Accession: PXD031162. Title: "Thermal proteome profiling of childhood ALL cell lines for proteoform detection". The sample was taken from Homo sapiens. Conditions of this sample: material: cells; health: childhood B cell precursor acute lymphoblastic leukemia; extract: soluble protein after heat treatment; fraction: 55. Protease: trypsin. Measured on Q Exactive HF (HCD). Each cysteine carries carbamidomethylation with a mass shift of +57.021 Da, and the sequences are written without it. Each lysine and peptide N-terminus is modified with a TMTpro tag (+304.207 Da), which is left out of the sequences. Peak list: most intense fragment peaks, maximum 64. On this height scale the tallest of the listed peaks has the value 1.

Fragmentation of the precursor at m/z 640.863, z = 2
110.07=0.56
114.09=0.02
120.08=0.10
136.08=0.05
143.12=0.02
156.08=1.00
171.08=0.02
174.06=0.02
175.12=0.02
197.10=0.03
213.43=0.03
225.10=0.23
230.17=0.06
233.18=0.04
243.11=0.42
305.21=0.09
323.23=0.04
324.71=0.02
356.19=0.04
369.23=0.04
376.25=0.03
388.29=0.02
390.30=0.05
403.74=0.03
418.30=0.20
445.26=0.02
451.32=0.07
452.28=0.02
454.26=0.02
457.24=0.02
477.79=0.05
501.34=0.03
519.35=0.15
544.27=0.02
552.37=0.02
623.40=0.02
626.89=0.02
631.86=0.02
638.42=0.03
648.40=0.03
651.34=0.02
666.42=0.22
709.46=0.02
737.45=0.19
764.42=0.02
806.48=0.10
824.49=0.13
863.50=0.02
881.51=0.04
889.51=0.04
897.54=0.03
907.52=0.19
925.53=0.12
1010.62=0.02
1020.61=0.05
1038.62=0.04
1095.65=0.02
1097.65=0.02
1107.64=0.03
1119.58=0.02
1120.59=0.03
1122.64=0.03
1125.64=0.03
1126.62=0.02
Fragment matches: 156.08 (y1 +H); 243.11 (y2 +S); 356.19 (y3 +L); 457.24 (y4 +T); 544.27 (y5 +S); 418.30 (b1 +L); 519.35 (b2 +T); 666.42 (b3 +F); 737.45 (b4 +A); 824.49 (b5 +S); 925.53 (b6 +T); 1038.62 (b7 +L); 225.10 (y2-H2O); 501.34 (b2-H2O); 648.40 (b3-H2O); 806.48 (b5-H2O); 907.52 (b6-H2O); 1020.61 (b7-H2O); 1107.64 (b8-H2O); 390.30 (a1); 638.42 (a3); 709.46 (a4); 897.54 (a6); 1010.62 (a7); 631.86 (precursor-H2O²⁺); 110.07 (immonium H); 120.08 (immonium F); 305.21 (cleaved tag)
Peptide: LTFASTLSH
Reliability: 0.99
Calculated mass: 1279.7097 Da; Explained intensity: 81%; From protein: DNA-directed RNA polymerase II subunit RPB2 (POLR2B, P30876); Protein's organism: Homo sapiens; Precursor neutral mass: 1279.711 Da; Order not shown by the fragments: none